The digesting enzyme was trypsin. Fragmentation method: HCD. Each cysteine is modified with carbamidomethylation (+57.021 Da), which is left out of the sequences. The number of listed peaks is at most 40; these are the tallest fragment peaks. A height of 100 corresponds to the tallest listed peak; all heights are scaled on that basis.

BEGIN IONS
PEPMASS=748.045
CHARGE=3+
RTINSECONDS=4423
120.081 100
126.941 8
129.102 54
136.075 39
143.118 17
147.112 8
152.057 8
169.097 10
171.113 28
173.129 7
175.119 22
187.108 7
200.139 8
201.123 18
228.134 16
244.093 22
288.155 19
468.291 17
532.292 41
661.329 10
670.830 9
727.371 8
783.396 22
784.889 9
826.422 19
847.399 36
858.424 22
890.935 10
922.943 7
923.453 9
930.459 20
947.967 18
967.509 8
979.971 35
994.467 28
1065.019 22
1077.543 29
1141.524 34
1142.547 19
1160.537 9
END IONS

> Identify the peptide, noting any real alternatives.
LGINEFDLAKFFGEEPLM[Oxidation]R, probability 0.99

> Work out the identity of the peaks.
* 175.119 = y1
* 532.292 = y4
* 661.329 = y5
* 847.399 = y7
* 994.467 = y8
* 1141.524 = y9
* 670.830 = y11^2
* 727.371 = y12^2
* 784.889 = y13^2
* 858.424 = y14^2
* 922.943 = y15^2
* 979.971 = y16^2
* 1065.019 = y18^2
* 171.113 = b2
* 468.291 = y4-CH4SO
* 783.396 = y7-CH4SO
* 930.459 = y8-CH4SO
* 826.422 = y14-CH4SO^2
* 947.967 = y16-CH4SO^2
* 143.118 = a2
* 200.139 = int. AK
* 228.134 = int. IN
* 244.093 = int. NE
* 120.081 = Imm-F
* 923.453 = y15^2 13C